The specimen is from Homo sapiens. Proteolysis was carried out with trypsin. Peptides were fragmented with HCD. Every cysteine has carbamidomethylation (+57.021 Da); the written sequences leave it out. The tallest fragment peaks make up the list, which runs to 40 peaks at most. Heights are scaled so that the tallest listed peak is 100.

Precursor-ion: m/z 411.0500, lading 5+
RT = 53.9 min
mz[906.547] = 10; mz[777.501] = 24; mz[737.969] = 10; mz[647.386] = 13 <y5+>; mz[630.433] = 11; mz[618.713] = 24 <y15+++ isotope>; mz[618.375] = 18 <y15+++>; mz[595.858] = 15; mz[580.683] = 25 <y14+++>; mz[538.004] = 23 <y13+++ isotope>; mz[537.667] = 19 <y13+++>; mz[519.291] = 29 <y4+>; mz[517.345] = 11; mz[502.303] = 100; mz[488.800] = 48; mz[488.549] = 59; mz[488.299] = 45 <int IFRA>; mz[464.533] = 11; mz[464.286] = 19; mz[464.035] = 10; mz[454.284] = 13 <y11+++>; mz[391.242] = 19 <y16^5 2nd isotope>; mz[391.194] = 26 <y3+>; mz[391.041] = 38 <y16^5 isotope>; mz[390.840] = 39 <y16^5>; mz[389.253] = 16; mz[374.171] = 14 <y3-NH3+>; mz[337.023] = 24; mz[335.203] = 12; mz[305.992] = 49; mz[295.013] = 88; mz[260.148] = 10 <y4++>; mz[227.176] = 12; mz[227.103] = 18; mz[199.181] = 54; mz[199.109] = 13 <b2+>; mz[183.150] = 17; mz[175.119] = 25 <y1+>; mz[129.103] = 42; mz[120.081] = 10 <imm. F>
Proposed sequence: TPLEHIFRAILIKKTDR
Posterior probability: 99%
Mods: none
Mass error: +4.1 ppm
Bonds covered: 9 of 16
Organism: Homo sapiens
Residues the ladder does not order: H5-I6, F7-I12, T15-D16